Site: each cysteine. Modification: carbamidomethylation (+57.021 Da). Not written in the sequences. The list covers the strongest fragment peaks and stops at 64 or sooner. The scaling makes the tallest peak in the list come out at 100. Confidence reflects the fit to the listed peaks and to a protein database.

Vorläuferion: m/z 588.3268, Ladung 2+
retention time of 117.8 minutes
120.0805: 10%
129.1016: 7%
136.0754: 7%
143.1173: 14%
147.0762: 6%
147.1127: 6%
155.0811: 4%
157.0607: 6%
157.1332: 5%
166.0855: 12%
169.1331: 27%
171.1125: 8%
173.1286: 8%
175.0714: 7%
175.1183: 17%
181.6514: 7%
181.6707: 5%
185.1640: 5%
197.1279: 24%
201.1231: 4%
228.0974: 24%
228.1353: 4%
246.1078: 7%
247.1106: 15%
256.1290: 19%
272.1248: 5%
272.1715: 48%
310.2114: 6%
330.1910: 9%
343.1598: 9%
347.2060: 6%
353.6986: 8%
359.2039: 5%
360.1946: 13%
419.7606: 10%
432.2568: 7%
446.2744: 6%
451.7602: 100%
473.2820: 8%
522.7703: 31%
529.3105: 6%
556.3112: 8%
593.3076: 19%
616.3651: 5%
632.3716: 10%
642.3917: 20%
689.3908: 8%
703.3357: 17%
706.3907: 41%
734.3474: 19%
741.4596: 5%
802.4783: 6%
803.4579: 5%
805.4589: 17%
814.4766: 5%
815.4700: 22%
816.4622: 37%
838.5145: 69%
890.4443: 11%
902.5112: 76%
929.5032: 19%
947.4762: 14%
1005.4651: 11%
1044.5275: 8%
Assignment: SSVPVIM(ox)VTAR
Match confidence: confident, 99%
Modifications: oxidation on M7
Calculated monoisotopic mass: 1174.6380 Da
Mass error: +0.9 ppm
Neutral mass: 1174.639 Da
Matched peaks: {"175.1183": "y1", "347.2060": "y3", "446.2744": "y4", "593.3076": "y5", "706.3907": "y6", "353.6986": "y6^2+", "805.4589": "y7", "902.5112": "y8", "451.7602": "y8^2+", "175.0714": "b2", "529.3105": "y5-CH4SO", "642.3917": "y6-CH4SO", "741.4596": "y7-CH4SO", "838.5145": "y8-CH4SO", "419.7606": "y8-CH4SO^2+", "157.0607": "b2-H2O", "256.1290": "b3-H2O", "147.0762": "a2", "310.2114": "internal-PVI", "360.1946": "internal-VIM(ox)"}

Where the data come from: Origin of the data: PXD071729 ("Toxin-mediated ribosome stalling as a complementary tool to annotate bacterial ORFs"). Species sampled: Mycobacterium tuberculosis H37Rv. The protein sample was treated with trypsin for digestion. The experiment used Orbitrap Eclipse as its mass spectrometer.